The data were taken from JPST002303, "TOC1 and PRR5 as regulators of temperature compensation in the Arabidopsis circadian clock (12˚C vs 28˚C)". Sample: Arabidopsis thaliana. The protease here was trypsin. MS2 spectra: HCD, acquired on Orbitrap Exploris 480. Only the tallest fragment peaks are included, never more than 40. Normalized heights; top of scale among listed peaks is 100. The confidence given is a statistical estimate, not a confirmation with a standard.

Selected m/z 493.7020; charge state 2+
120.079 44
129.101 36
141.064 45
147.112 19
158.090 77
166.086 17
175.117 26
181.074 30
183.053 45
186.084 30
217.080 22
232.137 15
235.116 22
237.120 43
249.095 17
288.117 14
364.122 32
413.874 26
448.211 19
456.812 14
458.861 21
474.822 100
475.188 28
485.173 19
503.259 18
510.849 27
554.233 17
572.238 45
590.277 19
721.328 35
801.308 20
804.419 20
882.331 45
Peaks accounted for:
- immonium F, 120.08
- a2+, 158.09
- y1+, 166.09
- b2+, 186.08
- y4+, 475.19
- y5-H2O+, 554.23
- y5+, 572.24
- y7+, 801.31
Peptide call: NADNPHGDF
Posterior probability: 0.99
Competing matches: none
Modified residues: none
Formula: C41H55N13O16
Precursor mass error: +0.5 ppm
Bond coverage: 4 of 8
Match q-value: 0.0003
Neutral mass: 985.389 Da
Order not shown by the fragments: N1-A2, D3-N4, H6-D8